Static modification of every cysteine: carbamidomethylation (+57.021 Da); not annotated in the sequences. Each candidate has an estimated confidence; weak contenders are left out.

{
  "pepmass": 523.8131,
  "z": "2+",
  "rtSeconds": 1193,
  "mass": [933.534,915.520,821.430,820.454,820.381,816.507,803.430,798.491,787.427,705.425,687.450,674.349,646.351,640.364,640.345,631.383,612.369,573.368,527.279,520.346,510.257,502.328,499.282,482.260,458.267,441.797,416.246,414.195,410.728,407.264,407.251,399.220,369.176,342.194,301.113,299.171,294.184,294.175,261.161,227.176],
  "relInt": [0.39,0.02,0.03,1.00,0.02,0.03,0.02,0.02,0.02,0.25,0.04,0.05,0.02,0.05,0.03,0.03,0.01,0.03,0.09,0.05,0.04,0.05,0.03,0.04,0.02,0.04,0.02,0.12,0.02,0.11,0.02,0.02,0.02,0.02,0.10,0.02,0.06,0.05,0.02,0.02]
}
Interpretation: ILDGQILFK
Match probability: 0.99
Other candidates: -
Mods: none | Molecular formula: C50H83N11O13 | Calculated monoisotopic mass: 1045.6172 Da | Backbone bonds with an ion: 7 of 8 | Protein match: Oligopeptide/dipeptide ABC transporter, ATPase subunit (Amuc_1852, B2UN55)
Identified fragments:
* 294.18 = y2
* 407.26 = y3
* 520.35 = y4
* 705.43 = y6
* 820.45 = y7
* 410.73 = y7++
* 933.53 = y8
* 227.18 = b2
* 399.22 = b4
* 527.28 = b5
* 640.36 = b6
* 631.38 = y5-NH3
* 803.43 = y7-NH3
* 915.52 = y8-H2O
* 458.27 = y8-H2O++
* 510.26 = b5-NH3
* 499.28 = a5
* 612.37 = a6
* 299.17 = internal GQI
* 301.11 = internal DGQ
* 414.20 = internal LDGQ

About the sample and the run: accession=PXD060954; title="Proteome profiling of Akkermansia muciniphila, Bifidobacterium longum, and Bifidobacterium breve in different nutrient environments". The sample material stems from Akkermansia muciniphila ATCC BAA-835. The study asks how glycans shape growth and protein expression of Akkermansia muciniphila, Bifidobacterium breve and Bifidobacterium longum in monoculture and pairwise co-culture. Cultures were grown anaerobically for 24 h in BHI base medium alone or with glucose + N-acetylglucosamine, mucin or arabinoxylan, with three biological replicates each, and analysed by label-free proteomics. Sample details: strain: ATCC BAA-835; treatment: monoculture; medium: BHI base medium; material: cell pellet; time: 24 h. Digestion protease: trypsin. Acquisition was done on timsTOF Pro.